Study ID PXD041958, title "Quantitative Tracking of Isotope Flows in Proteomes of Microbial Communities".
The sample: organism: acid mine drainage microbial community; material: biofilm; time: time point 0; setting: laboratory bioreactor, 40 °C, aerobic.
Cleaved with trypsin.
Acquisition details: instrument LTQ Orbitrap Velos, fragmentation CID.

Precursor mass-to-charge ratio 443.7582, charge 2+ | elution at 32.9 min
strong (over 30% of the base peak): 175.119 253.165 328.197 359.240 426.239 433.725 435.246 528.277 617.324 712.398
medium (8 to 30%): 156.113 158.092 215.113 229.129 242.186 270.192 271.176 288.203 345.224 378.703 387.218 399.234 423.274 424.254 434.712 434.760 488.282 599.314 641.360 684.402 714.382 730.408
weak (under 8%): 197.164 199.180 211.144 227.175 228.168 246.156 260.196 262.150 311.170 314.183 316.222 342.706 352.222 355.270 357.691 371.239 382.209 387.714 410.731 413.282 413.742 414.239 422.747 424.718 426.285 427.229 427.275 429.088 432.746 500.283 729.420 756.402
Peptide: LREEIAR [weak, 50%] or LREELAR [weak, 50%]
Neutral mass: 885.502 Da
Peak assignments, assuming the first: 712.398: b6; 617.324: y5; 435.246: precursor-17^2; 359.240: y3; 175.119: y1; 528.277: b4; 253.165: b2-17; 641.360: b5; 488.282: y4; 378.703: y6-17^2; 158.092: y1-17; 270.192: b2; 399.234: b3; 599.314: y5-18; 387.218: y6^2; 684.402: a6; 229.129: y2-17; 246.156: y2; 756.402: y6-17; 500.283: a4; 371.239: a3; 382.209: b3-17